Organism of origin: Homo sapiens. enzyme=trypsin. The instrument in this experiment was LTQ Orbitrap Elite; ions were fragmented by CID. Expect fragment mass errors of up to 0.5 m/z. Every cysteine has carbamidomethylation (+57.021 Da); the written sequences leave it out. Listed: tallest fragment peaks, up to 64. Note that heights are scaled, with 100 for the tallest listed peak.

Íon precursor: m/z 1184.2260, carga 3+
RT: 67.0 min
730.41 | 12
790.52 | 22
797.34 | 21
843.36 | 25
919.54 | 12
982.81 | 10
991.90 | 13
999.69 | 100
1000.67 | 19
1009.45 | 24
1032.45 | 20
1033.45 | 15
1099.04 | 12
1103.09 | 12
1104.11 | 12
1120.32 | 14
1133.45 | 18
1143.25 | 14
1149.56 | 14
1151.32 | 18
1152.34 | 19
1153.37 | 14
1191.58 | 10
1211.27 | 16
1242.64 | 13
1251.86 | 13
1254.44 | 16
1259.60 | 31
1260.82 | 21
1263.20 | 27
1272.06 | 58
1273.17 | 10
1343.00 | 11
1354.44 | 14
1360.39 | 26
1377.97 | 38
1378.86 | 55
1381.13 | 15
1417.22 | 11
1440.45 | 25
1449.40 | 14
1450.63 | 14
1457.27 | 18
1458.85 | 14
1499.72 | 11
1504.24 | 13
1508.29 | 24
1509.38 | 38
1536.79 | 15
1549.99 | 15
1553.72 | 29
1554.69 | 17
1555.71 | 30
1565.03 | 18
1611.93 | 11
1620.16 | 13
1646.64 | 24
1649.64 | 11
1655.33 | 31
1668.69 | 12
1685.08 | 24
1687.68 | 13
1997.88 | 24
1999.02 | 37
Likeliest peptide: KIYMTCPDCPSSIPTDSSNHQVLEAATESLAK (prob. 0.90)
Modified residues: only the fixed ones
Molecular formula: C149H240N40O54S3
Precursor error: +3.8 ppm
Backbone bonds with an ion: 13 of 31
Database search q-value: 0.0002
Organism: Homo sapiens
Neutral mass: 3549.656 Da
Order not fixed by the main ion series: K1-I2, Y3-M4, T5-C6, P7-D8, P14-D16, S17-H20, Q21-V22, A25-K32
What each peak is: 999.69 is y_19++ | 1272.06 is y_24++ | 1377.97 is y_26++ | 1655.33 is y_30++ | 1259.60 is y_12 | 1553.72 is b_13 | 843.36 is y_16++ | 1440.45 is b_12 | 1009.45 is b_8 | 1508.29 is y_28++ | 1997.88 is y_19 | 790.52 is y_8 | 797.34 is b_6 | 1032.45 is y_10 | 1152.34 is b_9-NH3 | 1554.69 is b_13 13C | 1381.13 is b_24++ | 1033.45 is y_10 13C | 1153.37 is b_9-NH3 13C | 1143.25 is y_22++ | 1242.64 is y_12-NH3 | 919.54 is y_9 | 1104.11 is y_30+++ | 1191.58 is y_23++